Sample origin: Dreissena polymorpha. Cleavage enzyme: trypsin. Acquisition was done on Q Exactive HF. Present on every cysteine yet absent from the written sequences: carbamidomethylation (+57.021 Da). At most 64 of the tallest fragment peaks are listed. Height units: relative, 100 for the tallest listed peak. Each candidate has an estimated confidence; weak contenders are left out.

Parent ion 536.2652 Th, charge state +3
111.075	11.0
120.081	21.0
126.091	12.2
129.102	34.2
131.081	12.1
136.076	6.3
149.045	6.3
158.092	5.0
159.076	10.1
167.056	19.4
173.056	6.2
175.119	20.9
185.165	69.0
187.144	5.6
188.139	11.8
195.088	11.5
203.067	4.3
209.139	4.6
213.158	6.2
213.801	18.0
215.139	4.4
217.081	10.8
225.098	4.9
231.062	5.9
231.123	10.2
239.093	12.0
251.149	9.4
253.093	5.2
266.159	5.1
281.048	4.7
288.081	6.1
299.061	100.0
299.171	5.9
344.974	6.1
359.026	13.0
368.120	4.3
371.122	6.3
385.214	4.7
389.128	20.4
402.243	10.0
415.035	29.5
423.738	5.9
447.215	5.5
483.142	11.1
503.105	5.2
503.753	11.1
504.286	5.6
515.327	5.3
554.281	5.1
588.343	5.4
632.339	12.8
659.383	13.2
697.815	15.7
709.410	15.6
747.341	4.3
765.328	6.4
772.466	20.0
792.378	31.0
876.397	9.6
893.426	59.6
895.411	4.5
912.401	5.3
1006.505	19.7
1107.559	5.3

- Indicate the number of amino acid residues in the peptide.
  14 amino acid residues.

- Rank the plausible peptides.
  LVGDDTLTCQSNRK (99%)

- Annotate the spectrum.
  504.286 (y4); 632.339 (y5); 792.378 (y6); 893.426 (y7); 447.215 (y7++); 1006.505 (y8); 503.753 (y8++); 1107.559 (y9); 554.281 (y9++); 697.815 (y12++); 747.341 (y13++); 213.158 (b2); 385.214 (b4); 129.102 (y1-H2O); 876.397 (y7-NH3); 185.165 (a2); 288.081 (internal-GDD); 389.128 (internal-GDDT)

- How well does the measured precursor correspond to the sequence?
  The computed m/z is 536.2666; the error is therefore -2.7 ppm.

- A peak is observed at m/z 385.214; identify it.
  Peak at m/z 385.214, assigned b4: the first 4 residues (LVGD), charge 1+.

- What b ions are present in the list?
  b2 and b4.

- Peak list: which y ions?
  y4, y5, y6, y7, y8, y9, y12 and y13.